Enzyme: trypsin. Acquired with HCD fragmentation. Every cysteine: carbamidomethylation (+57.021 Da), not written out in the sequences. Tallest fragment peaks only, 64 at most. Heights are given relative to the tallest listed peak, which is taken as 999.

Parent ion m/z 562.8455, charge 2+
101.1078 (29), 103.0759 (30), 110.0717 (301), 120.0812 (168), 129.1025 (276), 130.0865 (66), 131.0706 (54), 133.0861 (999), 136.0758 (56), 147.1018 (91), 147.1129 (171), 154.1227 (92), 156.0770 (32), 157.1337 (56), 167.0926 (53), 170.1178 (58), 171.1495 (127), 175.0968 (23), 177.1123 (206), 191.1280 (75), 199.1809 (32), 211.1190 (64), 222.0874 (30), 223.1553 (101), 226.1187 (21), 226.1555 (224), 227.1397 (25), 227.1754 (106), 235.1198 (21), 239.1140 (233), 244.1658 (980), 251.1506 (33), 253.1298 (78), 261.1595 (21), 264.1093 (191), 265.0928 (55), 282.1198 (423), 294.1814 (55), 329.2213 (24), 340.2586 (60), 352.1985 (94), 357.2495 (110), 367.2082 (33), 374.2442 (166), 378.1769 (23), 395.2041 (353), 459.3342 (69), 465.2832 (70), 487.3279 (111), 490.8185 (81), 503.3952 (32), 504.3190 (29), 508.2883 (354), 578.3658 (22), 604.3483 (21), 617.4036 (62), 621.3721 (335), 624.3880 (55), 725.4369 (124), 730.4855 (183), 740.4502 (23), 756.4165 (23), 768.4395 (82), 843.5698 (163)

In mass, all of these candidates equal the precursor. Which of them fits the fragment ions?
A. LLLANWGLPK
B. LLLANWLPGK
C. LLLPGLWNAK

LLLANWGLPK, choice A. Matching the b and y ions to the spectrum gives 6 for A, 3 for B and 3 for C.

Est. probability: 98%
Peak labels: 147.1129 is y1, 244.1658 is y2, 357.2495 is y3, 227.1754 is b2, 340.2586 is b3, 768.4395 is b7, 129.1025 is y1-H2O, 130.0865 is y1-NH3, 226.1555 is y2-H2O, 227.1397 is y2-NH3, 199.1809 is a2, 740.4502 is a7, 101.1078 is immonium K